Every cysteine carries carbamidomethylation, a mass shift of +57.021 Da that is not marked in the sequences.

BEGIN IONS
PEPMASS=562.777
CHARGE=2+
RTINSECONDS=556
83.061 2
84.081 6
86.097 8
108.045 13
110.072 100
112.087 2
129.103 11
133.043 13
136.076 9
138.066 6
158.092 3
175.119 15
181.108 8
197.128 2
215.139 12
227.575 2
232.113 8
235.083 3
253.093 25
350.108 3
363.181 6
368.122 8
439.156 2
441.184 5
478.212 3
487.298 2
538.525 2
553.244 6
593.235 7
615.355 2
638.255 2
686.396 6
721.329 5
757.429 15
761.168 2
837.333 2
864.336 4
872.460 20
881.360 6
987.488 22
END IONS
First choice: HDDAAQAQLR
Reliability: 99%
Elemental formula: C45H73N17O17
Theoretical neutral mass: 1123.5370 Da
Intensity explained: 63%
Backbone bonds with an ion: 7 of 9
Stretches of unproven order: A7-L9
Peak identities: 175.119: y1 +R; 487.298: y4 +AQL; 615.355: y5 +Q; 686.396: y6 +A; 757.429: y7 +A; 872.460: y8 +D; 987.488: y9 +D; 253.093: b2 +HD; 368.122: b3 +D; 439.156: b4 +A; 638.255: b6 +AQ; 158.092: y1-NH3; 235.083: b2-H2O; 350.108: b3-H2O; 86.097: immonium L/I; 110.072: immonium H; 112.087: immonium R-NH3

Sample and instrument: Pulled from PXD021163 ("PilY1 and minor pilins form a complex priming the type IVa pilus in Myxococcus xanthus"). The sample under study is from Myxococcus xanthus DK 1622. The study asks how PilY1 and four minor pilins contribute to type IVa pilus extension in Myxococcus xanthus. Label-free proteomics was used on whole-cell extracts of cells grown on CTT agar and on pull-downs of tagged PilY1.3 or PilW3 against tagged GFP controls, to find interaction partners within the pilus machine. The sample: strain: DK1622 derivative. The proteins underwent trypsin digestion. Tandem mass spectra were obtained on Q Exactive.